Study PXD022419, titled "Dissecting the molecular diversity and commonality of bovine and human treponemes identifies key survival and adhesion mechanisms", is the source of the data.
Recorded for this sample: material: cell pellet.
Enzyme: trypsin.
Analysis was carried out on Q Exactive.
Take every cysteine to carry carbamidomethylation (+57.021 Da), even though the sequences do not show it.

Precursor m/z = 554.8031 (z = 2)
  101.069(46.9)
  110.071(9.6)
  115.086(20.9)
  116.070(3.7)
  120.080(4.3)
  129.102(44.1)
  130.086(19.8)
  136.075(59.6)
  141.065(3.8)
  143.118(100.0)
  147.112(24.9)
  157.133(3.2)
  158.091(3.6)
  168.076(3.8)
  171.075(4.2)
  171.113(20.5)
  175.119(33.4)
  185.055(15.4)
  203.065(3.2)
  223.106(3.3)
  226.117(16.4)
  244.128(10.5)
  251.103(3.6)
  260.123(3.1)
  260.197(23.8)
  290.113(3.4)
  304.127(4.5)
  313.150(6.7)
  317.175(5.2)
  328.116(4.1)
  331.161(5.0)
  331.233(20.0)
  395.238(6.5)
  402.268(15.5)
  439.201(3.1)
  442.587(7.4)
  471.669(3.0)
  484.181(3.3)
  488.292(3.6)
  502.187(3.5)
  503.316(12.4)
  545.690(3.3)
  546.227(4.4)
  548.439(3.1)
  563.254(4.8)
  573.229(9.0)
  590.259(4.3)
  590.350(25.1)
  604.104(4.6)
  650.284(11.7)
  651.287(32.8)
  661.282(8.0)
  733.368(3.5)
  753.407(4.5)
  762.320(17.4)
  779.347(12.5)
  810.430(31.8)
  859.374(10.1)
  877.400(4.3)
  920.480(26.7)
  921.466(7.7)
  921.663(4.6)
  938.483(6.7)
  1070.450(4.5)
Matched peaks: 147.11 [y1] | 260.20 [y2] | 331.23 [y3] | 402.27 [y4] | 503.32 [y5] | 590.35 [y6] | 753.41 [y7] | 810.43 [y8] | 938.48 [y9] | 171.11 [b2] | 129.10 [y1-H2O] | 130.09 [y1-NH3] | 920.48 [y9-H2O] | 921.47 [y9-NH3] | 143.12 [a2] | 223.11 [int(YS-CO)] | 226.12 [int(TAA-H2O)] | 244.13 [int(TAA)] | 251.10 [int(YS)] | 260.12 [int(STA)] | 331.16 [int(STAA)] | 101.07 [immonium Q] | 136.08 [immonium Y]
Ranked matches:
  AVQGYSTAALK [99%]
Molecular formula: C49H81N13O16
Precursor error: -0.7 ppm
Protein: Tetratricopeptide repeat protein (HMPREF9195_00650, A0AA87NNT1)
Residues: 451-461
Precursor neutral mass: 1107.592 Da
Order not shown by the fragments: A1-V2